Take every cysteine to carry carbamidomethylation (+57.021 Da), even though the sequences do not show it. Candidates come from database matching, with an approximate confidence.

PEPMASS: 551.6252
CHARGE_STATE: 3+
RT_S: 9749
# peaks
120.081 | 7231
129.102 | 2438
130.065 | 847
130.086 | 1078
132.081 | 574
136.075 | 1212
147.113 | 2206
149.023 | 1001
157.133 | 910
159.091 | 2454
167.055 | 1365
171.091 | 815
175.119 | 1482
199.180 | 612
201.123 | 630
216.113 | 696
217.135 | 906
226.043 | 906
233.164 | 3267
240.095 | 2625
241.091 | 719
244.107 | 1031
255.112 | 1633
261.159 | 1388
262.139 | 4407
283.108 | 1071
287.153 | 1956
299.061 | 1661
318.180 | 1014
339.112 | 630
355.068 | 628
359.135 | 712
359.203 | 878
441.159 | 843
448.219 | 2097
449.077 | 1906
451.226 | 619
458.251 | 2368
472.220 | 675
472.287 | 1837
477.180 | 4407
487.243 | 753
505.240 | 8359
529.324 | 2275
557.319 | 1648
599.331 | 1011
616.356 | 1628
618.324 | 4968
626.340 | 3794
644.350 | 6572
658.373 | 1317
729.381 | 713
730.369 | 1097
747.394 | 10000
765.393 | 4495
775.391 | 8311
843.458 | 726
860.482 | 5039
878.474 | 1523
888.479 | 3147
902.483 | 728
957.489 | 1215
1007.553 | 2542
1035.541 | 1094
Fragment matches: 147.113 -> y_1 +K | 262.139 -> y_2 +D | 448.219 -> y_3 +W | 505.240 -> y_4 +G | 618.324 -> y_5 +I | 765.393 -> y_6 +F | 878.474 -> y_7 +L | 458.251 -> b_4 | 557.319 -> b_5 +V | 644.350 -> b_6 +S | 775.391 -> b_7 +M | 888.479 -> b_8 +L | 1035.541 -> b_9 +F | 129.102 -> y_1-H2O | 130.086 -> y_1-NH3 | 626.340 -> b_6-H2O | 529.324 -> a_5 | 616.356 -> a_6 | 747.394 -> a_7 | 860.482 -> a_8 | 1007.553 -> a_9 | 216.113 -> GW-CO internal | 233.164 -> LF-CO internal | 244.107 -> GW internal | 261.159 -> LF internal | 318.180 -> FIG internal | 359.135 -> GWD internal | 472.220 -> IGWD internal | 120.081 -> immonium F | 159.091 -> immonium W
Shortlist:
* RPFGVSMLFIGWDK | very strong
Modifications: none
Chemical formula: C79H117N19O18S
Monoisotopic mass: 1651.8545 Da
From protein: Proteasome subunit alpha type (G4M183)
Organism: Schistosoma mansoni
Measured neutral mass: 1651.854 Da

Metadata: Source species: Schistosoma mansoni. Digest: trypsin.